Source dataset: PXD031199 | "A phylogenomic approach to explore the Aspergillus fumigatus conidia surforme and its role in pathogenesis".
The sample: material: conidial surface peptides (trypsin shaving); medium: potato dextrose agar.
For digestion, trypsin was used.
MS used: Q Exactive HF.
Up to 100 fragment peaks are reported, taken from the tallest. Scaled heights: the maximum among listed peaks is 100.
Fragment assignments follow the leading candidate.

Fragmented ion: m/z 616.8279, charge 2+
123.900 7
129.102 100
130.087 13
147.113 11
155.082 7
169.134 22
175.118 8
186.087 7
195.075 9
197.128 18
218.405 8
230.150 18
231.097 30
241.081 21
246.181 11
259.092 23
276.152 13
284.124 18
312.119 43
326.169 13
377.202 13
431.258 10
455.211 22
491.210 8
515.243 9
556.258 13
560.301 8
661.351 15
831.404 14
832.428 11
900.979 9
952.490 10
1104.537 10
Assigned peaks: 147.11: y1 +K | 246.18: y2 +V | 431.26: y4 +GQ | 560.30: y5 +E | 661.35: y6 +T | 230.15: b2 +KT | 129.10: y1-H2O | 130.09: y1-NH3
Proposed sequence: KTNLDTEGQVK, almost certain, 99%
Chemical formula: C51H89N15O20 | Theoretical neutral mass: 1231.6408 Da | Error: +0.3 ppm | Intensity explained: 34% | Bond coverage: 6 of 10 | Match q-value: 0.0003 | Observed mass: 1231.641 Da | Termini: one end was not made by the enzyme | Order not shown by the fragments: K1-T2, N3-D5, G8-Q9